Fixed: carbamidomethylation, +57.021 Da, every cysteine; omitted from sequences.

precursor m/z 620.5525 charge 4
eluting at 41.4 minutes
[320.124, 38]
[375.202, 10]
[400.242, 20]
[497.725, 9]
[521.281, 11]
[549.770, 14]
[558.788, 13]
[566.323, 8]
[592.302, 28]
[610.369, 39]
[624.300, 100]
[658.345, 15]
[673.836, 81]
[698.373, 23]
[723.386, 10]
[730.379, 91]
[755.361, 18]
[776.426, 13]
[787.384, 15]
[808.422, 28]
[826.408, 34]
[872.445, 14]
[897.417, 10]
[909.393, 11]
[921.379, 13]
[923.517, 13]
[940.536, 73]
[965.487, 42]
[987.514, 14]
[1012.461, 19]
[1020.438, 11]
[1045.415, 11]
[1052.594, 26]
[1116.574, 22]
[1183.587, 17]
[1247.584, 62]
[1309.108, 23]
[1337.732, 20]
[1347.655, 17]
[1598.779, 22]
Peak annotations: 320.124 is b3, 521.281 is y4, 549.770 is y9-H2O^2, 558.788 is y9^2, 592.302 is y10-CH4SO^2, 624.300 is y10^2, 658.345 is y5, 673.836 is y11^2, 698.373 is y12-CH4SO^2, 723.386 is y6-CH4SO, 730.379 is y12^2, 776.426 is y14-CH4SO^2, 787.384 is y6, 808.422 is y14^2, 872.445 is y16^2, 921.379 is b10, 965.487 is y18^2, 987.514 is y8, 1020.438 is b11, 1183.587 is y10-CH4SO, 1247.584 is y10, 1598.779 is y14-NH3
Peptide: DGFVMGEGAGVLVMESLEHAM[Oxidation]KR
ID confidence: 99%
Modifications: oxidation on M21; Calculated mass: 2478.1705 Da; Error: +4.2 ppm; Explained intensity: 64%; Bond coverage: 13 of 22; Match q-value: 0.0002; Order taken from the database: D1-F3, V4-M5, G6-E7, G8-A9, S16-L17, A20-R23

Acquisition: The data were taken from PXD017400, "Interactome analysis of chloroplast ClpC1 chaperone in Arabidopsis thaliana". organism=Arabidopsis thaliana. Sample details: material: rosette leaf, StrepTactin affinity eluate. Peptides were generated by digestion with trypsin. Note that the instrument was Q Exactive.